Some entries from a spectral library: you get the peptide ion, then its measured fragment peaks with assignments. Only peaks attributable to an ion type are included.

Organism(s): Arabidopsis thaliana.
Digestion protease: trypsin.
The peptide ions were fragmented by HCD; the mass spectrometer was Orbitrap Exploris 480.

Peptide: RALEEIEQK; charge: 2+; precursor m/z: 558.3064
129.102 42 y1-18
130.087 21 y1-17
147.113 35 y1
215.139 4 internal LE-28
240.099 4 internal EQ-18
243.134 3 internal LE
257.161 22 y2-18
258.110 3 internal EQ
258.145 38 y2-17
275.172 19 y2
386.204 11 y3-18
404.214 5 y3
470.273 10 b4
517.299 4 y4
549.303 6 prec-18^2+
549.794 33 prec-17^2+
571.321 6 a5
582.288 4 b5-17
599.316 60 b5
684.406 15 a6
712.400 43 b6
813.448 32 a7
824.416 6 b7-17
841.443 100 b7
941.508 12 a8
952.471 3 b8-17
969.502 33 b8
Est. probability: 0.99

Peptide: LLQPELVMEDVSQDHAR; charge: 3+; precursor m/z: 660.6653
175.119 17 y1
199.108 22 internal PE-28
199.181 97 a2
227.103 74 internal PE
227.176 42 b2
242.151 12 internal LQ
243.135 12 internal EL
246.157 11 y2
340.187 72 internal PEL
355.235 20 b3
357.171 11 y6^2+
376.118 11 internal MED
383.216 34 y3
439.256 26 internal PELV
498.243 16 y4
594.261 27 y10^2+
626.301 18 y5
700.338 13 y12^2+
713.334 59 y6
812.403 38 y7
813.388 40 y14^2+
868.410 23 y15-18^2+
868.909 29 y15-17^2+
927.430 48 y8
1056.473 51 y9
1187.514 100 y10
1286.581 39 y11
1399.667 17 y12
Est. probability: 0.99